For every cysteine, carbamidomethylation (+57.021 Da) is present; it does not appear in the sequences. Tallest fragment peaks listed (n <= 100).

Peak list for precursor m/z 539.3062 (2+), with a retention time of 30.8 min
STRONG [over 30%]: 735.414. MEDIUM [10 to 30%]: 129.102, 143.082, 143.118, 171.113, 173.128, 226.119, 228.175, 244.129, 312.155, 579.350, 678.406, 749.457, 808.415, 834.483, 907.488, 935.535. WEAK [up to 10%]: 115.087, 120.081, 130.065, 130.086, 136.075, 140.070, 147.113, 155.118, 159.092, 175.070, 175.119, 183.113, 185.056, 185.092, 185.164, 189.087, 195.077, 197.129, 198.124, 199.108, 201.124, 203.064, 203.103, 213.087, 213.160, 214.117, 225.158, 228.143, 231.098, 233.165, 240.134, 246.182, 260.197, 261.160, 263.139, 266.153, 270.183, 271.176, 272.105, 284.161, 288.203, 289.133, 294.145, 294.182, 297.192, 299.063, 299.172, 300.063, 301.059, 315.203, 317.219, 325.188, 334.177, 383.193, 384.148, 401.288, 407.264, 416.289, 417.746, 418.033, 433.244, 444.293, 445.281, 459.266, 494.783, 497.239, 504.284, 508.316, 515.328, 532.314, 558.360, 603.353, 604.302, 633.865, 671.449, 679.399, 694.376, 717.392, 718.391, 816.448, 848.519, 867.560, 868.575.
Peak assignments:
mz,ion
175.12,y(1) +R
288.20,y(2) +L
401.29,y(3) +I
515.33,y(4) +N
735.41,y(6) +GY
834.48,y(7) +V
417.75,y(7)(2+)
935.54,y(8) +T
143.08,b(2) +AA
244.13,b(3) +T
271.18,y(2)-17
718.39,y(6)-17
459.27,y(8)-18(2+)
494.78,y(9)-18(2+)
226.12,b(3)-18
325.19,b(4)-18
115.09,a(2)
504.28,YNIL internal
136.08,imm Y
Hits:
#1 AATVGYNILR (99%)
Molecular formula: C48H80N14O14
Theoretical neutral mass: 1076.5978 Da
Mass error: +0.0 ppm
Cleavages seen: 7 of 9
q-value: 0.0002
Order not fixed by the main ion series: G5-Y6
Probable co-eluting peptide: ETVAVYVAVK (2+), giving y(1) 147.11, b(2) 231.10, y(2) 246.18, y(3) 317.22, y(4) 416.29, y(5) 579.35, y(7) 749.46, y(8) 848.52

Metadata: The biological source of the sample is Equus caballus. The sample: material: spermatozoa (semen pellet). Digestion: trypsin. Measured on Q Exactive HF (HCD).